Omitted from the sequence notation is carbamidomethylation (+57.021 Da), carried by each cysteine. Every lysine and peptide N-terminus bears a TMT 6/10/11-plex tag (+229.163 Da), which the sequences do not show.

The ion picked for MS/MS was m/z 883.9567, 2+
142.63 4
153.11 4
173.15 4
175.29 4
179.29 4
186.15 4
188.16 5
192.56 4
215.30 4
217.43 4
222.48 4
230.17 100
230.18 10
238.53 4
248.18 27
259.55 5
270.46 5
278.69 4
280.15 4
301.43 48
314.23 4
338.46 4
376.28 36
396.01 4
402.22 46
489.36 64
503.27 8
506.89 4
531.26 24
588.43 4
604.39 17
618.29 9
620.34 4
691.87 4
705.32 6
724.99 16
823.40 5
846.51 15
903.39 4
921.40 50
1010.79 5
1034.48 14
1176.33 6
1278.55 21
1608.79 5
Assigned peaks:
- y1, 376.28
- y2, 489.36
- y3, 604.39
- y5, 846.51
- b2, 402.22
- b3, 531.26
- b4, 618.29
- b5, 705.32
- b7, 921.40
- b8, 1034.48
- b10, 1278.55
- b7-H2O, 903.39
- a3, 503.27
- cleaved tag, 230.17
Putative IDs:
1) GDESSTDLEDLK (confidence 99%)
Chemical formula: C68[13C]8H125N15[15N]2O30 | Calculated mass: 1765.8987 Da | Matched intensity: 66% | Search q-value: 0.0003 | Protein match: Protein spire homolog 1 (Spire1, Q52KF3) | Residues: 96-107 | Taxon: Mus musculus | Precursor neutral mass: 1765.899 Da | Residues the ladder does not order: G1-D2, T6-D7

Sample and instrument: The biological source of the sample is Mus musculus. Experimental condition: run type: fraction series; material: hippocampus; time: 12 months of age; extract: RIPA-insoluble fraction (8 M urea, 2% SDS); tmt mix: wild type and N40K transgenic; fraction: 15. Digest: trypsin. Note that the data were acquired on Q Exactive HF with HCD fragmentation.